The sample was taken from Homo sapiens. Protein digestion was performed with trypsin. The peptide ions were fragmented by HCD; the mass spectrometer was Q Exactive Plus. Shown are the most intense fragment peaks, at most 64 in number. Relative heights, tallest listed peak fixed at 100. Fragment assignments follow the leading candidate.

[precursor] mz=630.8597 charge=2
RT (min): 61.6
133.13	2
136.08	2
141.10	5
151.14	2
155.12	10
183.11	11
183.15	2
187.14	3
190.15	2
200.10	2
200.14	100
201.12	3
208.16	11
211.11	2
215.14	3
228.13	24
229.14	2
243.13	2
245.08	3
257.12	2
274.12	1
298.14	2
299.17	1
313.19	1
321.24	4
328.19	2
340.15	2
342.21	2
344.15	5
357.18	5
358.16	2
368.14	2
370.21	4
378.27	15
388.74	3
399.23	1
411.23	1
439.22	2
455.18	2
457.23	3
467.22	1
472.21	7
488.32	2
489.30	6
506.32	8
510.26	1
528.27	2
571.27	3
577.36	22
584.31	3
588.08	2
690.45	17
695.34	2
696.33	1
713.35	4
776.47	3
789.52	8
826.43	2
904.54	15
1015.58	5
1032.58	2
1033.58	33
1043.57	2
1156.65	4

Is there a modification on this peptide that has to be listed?
Yes. Reportable: a SILAC label on K12.

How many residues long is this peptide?
Residue count: 12.

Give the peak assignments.
y1	151.14
y2	208.16
y3	321.24
y4	378.27
y5	506.32
y6	577.36
y7	690.45
y8	789.52
y9	904.54
y10	1033.58
b2	228.13
b3	357.18
b4	472.21
b5	571.27
y1-H2O	133.13
y2-H2O	190.15
y5-NH3	489.30
y10-H2O	1015.58
b2-NH3	211.11
b3-NH3	340.15
b4-NH3	455.18
a2	200.14
internal AQ	200.10
internal IE-CO	215.14
internal IE	243.13
internal ED	245.08
internal AQG	257.12
internal QGI	299.17
internal IAQ	313.19
internal DVI	328.19
internal EDV	344.15
internal IED	358.16
internal IAQG	370.21
internal DVIA	399.23
internal IEDV	457.23

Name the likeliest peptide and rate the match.
1) NIEDVIAQGIGK(+4.03): 99%

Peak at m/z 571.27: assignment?
That peak, m/z 571.27, is b5: the first 5 residues (NIEDV), charge 1+.

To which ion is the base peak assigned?
The identity of the m/z 200.14 peak is a2: the first 2 residues (NI), charge 1+, minus CO.

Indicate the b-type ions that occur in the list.
b2, b3, b4 and b5.